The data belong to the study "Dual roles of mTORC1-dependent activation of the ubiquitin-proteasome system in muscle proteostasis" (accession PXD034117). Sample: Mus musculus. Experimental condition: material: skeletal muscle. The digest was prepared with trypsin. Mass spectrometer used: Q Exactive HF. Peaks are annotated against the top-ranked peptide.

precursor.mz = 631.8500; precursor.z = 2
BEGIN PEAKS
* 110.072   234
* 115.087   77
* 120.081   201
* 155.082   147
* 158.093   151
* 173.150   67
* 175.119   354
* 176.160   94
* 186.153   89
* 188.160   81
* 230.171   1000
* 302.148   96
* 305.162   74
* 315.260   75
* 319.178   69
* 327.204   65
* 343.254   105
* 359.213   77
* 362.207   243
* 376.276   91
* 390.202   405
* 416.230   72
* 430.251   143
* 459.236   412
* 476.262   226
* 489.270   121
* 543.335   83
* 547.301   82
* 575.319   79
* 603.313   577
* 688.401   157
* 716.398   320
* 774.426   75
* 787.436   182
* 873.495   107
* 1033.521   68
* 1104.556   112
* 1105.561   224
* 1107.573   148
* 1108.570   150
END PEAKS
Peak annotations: 120.081 = immonium F; 155.082 = internal PG; 158.093 = y(1)-NH3; 175.119 = y(1); 230.171 = whole tag; 302.148 = internal PGF; 305.162 = y(2)-NH3; 327.204 = internal VNL; 362.207 = a(1); 390.202 = b(1); 459.236 = y(4)-NH3; 476.262 = y(4); 489.270 = b(2); 547.301 = y(5); 575.319 = a(3); 603.313 = b(3); 688.401 = a(4); 716.398 = b(4); 774.426 = y(7); 787.436 = b(5); 873.495 = y(8)
Best candidate: [TMT6plex]-C[Carbamidomethyl]VNLAPGFR (near certain)
Molecular formula: C53[13C]4H92N15[15N]O14S
Calculated mass: 1261.6804 Da
Error: +4.0 ppm
Intensity explained: 71%
Bonds covered: 6 of 8
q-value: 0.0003
Protein match: Thrombospondin-4 (Thbs4, Q9Z1T2)
Organism: Mus musculus
Order not fixed by the main ion series: P6-F8